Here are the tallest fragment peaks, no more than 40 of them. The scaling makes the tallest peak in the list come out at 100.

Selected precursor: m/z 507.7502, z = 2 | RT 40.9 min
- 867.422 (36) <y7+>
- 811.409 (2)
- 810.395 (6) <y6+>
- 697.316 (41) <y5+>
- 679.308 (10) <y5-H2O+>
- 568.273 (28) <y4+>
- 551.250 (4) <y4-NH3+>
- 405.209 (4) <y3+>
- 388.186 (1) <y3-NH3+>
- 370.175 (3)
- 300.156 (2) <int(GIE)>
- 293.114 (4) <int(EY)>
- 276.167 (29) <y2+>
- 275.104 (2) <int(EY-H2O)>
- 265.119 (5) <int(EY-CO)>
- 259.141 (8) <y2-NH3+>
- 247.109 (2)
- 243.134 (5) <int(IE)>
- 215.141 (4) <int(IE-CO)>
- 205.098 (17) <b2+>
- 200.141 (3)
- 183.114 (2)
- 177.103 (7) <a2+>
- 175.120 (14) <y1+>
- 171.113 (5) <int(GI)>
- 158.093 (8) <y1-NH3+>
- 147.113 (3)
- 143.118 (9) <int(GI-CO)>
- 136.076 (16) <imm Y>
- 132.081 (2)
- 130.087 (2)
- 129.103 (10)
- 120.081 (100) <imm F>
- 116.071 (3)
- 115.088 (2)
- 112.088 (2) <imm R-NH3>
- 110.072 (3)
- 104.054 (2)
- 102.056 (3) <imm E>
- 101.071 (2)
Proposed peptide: FGIEYETR
Reliability: very strong
Modifications: none; Elemental formula: C46H67N11O15; Precursor error: +4.0 ppm; Share of listed intensity explained: 90%; Bond coverage: 7 of 7; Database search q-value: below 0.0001; Residues whose order the peaks leave open: none

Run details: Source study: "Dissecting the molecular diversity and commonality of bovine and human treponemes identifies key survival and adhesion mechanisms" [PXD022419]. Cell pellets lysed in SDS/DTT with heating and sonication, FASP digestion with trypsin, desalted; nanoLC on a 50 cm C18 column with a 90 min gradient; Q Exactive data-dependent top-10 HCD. Sample details: material: cell pellet. Digestion enzyme: trypsin. Recorded on Q Exactive.